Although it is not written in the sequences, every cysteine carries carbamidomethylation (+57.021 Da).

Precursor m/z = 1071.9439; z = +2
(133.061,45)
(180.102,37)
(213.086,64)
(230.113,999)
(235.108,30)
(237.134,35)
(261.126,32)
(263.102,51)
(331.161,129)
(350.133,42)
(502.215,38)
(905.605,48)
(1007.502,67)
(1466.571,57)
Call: FDSCSFDLEVHESTGTTPN
Match confidence: probable, 85%
Competing matches: something unlisted (outside chance, 15%)
PTMs: only the fixed ones; Monoisotopic mass: 2141.8848 Da; Error: -5.4 ppm; Bond coverage: 5 of 18; Observed mass: 2141.873 Da
Fragment matches:
(133.061,45) y1
(180.102,37) none
(213.086,64) y2-NH3
(230.113,999) y2
(235.108,30) a2
(237.134,35) internal VH
(261.126,32) none
(263.102,51) b2
(331.161,129) y3
(350.133,42) b3
(502.215,38) none
(905.605,48) none
(1007.502,67) none
(1466.571,57) none

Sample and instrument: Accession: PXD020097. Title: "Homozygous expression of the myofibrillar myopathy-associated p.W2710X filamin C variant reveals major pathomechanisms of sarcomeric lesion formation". Sample origin: Mus musculus. Sample conditions: material: soleus muscle fiber sarcoplasm, laser-microdissected; extract: tryptic digest. Proteins were proteolysed with trypsin. The data come from Q Exactive.